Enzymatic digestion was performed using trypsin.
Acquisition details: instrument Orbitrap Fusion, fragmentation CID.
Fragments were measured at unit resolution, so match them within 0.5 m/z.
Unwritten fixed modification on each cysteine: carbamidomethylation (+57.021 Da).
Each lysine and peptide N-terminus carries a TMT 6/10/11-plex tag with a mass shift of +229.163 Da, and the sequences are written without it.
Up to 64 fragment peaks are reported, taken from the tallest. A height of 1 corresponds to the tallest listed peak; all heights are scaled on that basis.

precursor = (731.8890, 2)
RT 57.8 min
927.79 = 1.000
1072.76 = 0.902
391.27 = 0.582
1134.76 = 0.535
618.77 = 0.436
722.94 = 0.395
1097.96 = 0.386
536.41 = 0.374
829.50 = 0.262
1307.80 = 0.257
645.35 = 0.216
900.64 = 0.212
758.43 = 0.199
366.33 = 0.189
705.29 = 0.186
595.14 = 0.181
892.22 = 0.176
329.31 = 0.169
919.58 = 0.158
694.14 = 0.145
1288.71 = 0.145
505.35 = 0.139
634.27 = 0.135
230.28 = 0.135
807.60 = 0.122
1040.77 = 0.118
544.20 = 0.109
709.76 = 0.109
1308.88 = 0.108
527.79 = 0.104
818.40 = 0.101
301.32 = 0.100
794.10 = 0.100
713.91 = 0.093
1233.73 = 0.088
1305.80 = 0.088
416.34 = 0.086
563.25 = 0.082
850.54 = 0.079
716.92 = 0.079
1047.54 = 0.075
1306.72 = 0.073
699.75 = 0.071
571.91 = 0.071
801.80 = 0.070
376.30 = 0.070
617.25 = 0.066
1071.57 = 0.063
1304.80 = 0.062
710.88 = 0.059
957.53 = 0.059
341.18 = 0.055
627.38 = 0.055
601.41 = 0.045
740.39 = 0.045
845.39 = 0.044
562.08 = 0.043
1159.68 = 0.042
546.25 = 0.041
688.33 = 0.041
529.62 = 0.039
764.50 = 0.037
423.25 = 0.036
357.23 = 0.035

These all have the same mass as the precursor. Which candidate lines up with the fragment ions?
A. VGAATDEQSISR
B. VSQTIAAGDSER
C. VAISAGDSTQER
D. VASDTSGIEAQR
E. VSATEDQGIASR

B
Matches (b and y ions) = 3 for A, 19 for B, 4 for C, 3 for D and 6 for E.

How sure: near certain, 99%
Explained peaks: 1072.76 b9, 391.27 y3, 1134.76 y11, 722.94 parent-H2O^2, 829.50 b6, 645.35 b4, 900.64 b7, 758.43 b5, 705.29 y7, 329.31 b1, 919.58 y9, 1288.71 b11, 634.27 y6, 544.20 b3, 818.40 y8, 301.32 a1, 416.34 b2, 563.25 y5, 1047.54 y10, 957.53 b8, 627.38 b4-H2O, 740.39 b5-H2O, 1159.68 b10, 546.25 y5-NH3, 688.33 y7-NH3